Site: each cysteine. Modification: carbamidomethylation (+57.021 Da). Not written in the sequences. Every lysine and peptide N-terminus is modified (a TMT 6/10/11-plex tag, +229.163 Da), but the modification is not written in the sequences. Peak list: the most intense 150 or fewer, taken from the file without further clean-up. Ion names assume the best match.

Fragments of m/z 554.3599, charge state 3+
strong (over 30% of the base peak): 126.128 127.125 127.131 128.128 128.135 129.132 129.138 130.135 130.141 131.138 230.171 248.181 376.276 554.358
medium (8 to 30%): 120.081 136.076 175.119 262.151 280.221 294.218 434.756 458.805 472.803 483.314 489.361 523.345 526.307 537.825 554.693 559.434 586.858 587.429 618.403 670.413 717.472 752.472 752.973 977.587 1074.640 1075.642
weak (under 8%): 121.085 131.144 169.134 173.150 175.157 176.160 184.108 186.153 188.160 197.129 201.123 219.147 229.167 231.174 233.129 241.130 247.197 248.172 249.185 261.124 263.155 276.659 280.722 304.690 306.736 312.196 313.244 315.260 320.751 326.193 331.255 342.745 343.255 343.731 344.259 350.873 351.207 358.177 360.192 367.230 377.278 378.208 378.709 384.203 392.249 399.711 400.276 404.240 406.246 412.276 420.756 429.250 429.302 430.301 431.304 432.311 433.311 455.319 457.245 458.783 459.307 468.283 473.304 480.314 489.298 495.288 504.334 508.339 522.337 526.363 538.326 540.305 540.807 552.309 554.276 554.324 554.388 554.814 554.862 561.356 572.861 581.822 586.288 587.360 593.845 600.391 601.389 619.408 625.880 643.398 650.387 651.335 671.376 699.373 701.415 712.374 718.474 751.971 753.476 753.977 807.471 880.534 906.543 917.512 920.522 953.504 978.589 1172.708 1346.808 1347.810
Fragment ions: 376.28 is y1 +K; 489.36 is y2 +L; 618.40 is y3 +E; 717.47 is y4 +V; 880.53 is y5 +Y; 977.59 is y6 +P; 489.30 is y6^2+; 1074.64 is y7 +P; 537.83 is y7^2+; 587.43 is b1 +K; 294.22 is b1^2+; 342.75 is b2^2+ +P; 472.80 is b4^2+ +PY; 522.34 is b5^2+ +V; 1172.71 is b6 +E; 586.86 is b6^2+; 643.40 is b7^2+ +L; 600.39 is y3-H2O; 559.43 is a1; 554.36 is parent^3+; 358.18 is int PPY; 360.19 is int PYV; 457.25 is int PPYV; 586.29 is int PPYVE; 699.37 is int PPYVEL; 136.08 is imm. Y; 230.17 is whole tag; 126.13 is reporter ion; 127.13 is reporter ion; 127.13 is reporter ion; 128.13 is reporter ion; 128.14 is reporter ion; 129.13 is reporter ion; 129.14 is reporter ion; 130.14 is reporter ion; 130.14 is reporter ion; 131.14 is reporter ion; 131.14 is reporter ion; 231.17 is whole tag isotope; 377.28 is y1 isotope; 473.30 is b4^2+ isotope; 538.33 is y7^2+ isotope; 554.69 is parent^3+ isotope; 587.36 is b6^2+ isotope; 619.41 is y3 isotope; 718.47 is y4 isotope; 978.59 is y6 isotope; 1075.64 is y7 isotope
ID: KPPYVELK [near certain]
Mods: only the fixed ones; Monoisotopic mass: 1660.0532 Da; Precursor error: +2.8 ppm; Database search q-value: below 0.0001; Protein match: Testis-expressed protein 2 (Tex2, Q6ZPJ0); Order not fixed by the main ion series: none

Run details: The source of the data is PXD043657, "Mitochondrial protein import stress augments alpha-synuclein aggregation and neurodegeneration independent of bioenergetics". The biological material was derived from Mus musculus. Recorded for this sample: material: spinal cord, Triton X-100 insoluble fraction; extract: 0.5% Triton X-100 insoluble fraction. Digestion enzyme: trypsin. Instrument | Orbitrap Fusion Lumos.